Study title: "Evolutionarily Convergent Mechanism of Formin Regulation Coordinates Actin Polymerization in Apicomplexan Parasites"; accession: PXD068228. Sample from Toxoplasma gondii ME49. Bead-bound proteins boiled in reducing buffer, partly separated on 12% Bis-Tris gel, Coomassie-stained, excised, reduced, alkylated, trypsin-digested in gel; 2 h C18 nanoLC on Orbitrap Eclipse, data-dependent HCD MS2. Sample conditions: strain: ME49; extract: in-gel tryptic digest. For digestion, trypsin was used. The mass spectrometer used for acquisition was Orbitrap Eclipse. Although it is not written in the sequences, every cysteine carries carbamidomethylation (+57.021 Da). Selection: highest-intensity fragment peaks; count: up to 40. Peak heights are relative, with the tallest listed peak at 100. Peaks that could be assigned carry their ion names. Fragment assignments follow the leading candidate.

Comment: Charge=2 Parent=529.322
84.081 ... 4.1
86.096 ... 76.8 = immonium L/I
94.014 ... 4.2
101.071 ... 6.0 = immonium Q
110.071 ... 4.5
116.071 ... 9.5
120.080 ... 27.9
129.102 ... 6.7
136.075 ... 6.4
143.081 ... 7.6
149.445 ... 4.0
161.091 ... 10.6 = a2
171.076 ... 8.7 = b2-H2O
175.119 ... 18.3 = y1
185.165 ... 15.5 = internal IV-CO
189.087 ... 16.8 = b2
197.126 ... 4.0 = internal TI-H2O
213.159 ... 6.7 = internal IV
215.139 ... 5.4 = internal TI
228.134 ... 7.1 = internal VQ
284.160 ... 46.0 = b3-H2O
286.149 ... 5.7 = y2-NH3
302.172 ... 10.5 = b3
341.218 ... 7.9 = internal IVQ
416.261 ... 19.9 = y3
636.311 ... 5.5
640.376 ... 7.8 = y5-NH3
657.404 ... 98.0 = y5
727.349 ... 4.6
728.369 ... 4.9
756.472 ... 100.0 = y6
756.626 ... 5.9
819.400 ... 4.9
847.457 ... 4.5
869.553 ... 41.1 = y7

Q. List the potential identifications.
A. STIVQLLQR (confidence 99%)

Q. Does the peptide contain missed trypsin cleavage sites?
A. Missed sites: 0.

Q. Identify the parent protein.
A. ATP-binding cassette transporter ABC.B1 (ABCB1, A0A125YSH6), residues 433 to 441.

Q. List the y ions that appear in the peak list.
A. y1, y3, y5, y6 and y7.